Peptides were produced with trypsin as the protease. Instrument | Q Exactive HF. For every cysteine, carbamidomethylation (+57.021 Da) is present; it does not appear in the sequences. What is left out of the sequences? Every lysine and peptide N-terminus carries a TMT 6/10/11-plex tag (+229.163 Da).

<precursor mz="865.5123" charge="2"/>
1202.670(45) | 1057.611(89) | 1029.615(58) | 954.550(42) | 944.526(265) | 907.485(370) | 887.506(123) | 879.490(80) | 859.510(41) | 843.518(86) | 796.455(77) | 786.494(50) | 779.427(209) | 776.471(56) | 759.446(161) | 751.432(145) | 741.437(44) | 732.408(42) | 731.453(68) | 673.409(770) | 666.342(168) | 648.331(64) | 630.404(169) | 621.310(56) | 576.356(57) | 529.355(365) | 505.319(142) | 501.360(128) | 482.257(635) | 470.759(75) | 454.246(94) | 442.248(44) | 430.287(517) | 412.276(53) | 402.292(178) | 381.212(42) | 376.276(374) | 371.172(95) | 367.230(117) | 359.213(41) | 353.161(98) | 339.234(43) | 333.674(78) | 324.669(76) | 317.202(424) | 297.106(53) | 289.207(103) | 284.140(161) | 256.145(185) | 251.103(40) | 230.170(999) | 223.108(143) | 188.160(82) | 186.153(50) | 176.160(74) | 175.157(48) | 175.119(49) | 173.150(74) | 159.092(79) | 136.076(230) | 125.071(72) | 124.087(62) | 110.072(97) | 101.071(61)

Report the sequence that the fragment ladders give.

The precursor sits at m/z 865.5123 with charge 2+, so the neutral mass is 1729.010 Da.

Series: y; read from: C-terminus; start: water plus a proton (19.018):
y1 376.276: +357.258 = K(+229.16)
y2 505.319: +129.043 = E
y3 576.356: +71.037 = A
y4 673.409: +97.053 = P
y5 786.494: +113.085 = L/I
y6 843.518: +57.024 = G
Subtract the last y ion from the whole peptide (MH+): 886.50 = a gap that this step does not resolve

b fragments, read from the N-terminus, starting with one proton (1.007):
b1 317.202: +316.195 = S with the terminal +229.16
b2 430.287: +113.085 = L/I
b3 529.355: +99.068 = V
b4 630.404: +101.049 = T
b5 759.446: +129.042 = E
b6 887.506: +128.060 = Q
b7 944.526: +57.020 = G
b8 1057.611: +113.085 = L/I

The matched sequence, SLVTEQGLPAEK, has a theoretical mass of 1729.003 Da. Note that the steps do not separate L from I.

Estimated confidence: 99%
Peak annotations:
- 376.276: y1
- 505.319: y2
- 576.356: y3
- 673.409: y4
- 786.494: y5
- 843.518: y6
- 317.202: b1
- 430.287: b2
- 529.355: b3
- 630.404: b4
- 759.446: b5
- 887.506: b6
- 944.526: b7
- 1057.611: b8
- 954.550: y7-17
- 412.276: b2-18
- 741.437: b5-18
- 289.207: a1
- 402.292: a2
- 501.360: a3
- 731.453: a5
- 859.510: a6
- 1029.615: a8
- 101.071: imm. Q
- 230.170: cleaved tag